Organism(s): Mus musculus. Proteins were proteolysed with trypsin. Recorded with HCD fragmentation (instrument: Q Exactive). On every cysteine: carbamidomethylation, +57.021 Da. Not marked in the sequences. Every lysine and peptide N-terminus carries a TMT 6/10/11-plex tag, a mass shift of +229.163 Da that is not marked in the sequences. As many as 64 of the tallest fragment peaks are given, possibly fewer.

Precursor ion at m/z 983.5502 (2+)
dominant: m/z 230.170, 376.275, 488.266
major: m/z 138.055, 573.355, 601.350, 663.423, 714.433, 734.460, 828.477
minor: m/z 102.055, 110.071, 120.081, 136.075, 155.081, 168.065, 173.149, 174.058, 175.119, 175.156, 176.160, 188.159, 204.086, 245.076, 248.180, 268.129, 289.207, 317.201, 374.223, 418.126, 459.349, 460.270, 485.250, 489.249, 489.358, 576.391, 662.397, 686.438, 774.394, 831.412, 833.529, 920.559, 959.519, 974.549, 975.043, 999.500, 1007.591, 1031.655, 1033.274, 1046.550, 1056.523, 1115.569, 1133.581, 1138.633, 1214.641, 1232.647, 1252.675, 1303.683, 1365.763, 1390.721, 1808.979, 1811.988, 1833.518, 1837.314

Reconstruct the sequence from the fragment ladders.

Neutral precursor mass: 1965.086 Da, from m/z 983.5502 at charge 2+.

The y-ion series, read from the C-terminus, with a start of 19.018 (water plus a proton):
y1 376.275: +357.257 = K(+229.16)
y2 489.358: +113.083 = L/I
y3 576.391: +87.033 = S
y4 663.423: +87.032 = S
y5 734.460: +71.037 = A
y6 833.529: +99.069 = V
y7 920.559: +87.030 = S
y8 1007.591: +87.032 = S
y9 1138.633: +131.042 = M
y10 1252.675: +114.042 = N
y11 1365.763: +113.088 = L/I
Final y -> MH+: 600.33 = unidentified residues

Reading from the N-terminal end, the b series starts at a proton (1.007):
b1 317.201: +316.194 = S with the terminal +229.16
b2 374.223: +57.022 = G
b3 488.266: +114.043 = N
b4 601.350: +113.084 = L/I
b5 714.433: +113.083 = L/I
b6 828.477: +114.044 = N
b7 959.519: +131.042 = M
b8 1046.550: +87.031 = S
b9 1133.581: +87.031 = S
b10 1232.647: +99.066 = V
b11 1303.683: +71.036 = A
b12 1390.721: +87.038 = S
Final b -> MH+ less water: 557.36 = unidentified residues

It matches SGNIINMSSVASSIK, which is 1965.097 Da by calculation. Note that the steps do not separate L from I.

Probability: 99%
Peak labels:
230.170	intact tag
289.207	a1
317.201	b1
374.223	b2
376.275	y1
460.270	a3
488.266	b3
489.358	y2
573.355	a4
576.391	y3
601.350	b4
663.423	y4
686.438	a5
714.433	b5
734.460	y5
828.477	b6
833.529	y6
920.559	y7
959.519	b7
974.549	parent-18^2+
975.043	parent-17^2+
1007.591	y8
1046.550	b8
1115.569	b9-18
1133.581	b9
1138.633	y9
1214.641	b10-18
1232.647	b10
1252.675	y10
1303.683	b11
1365.763	y11
1390.721	b12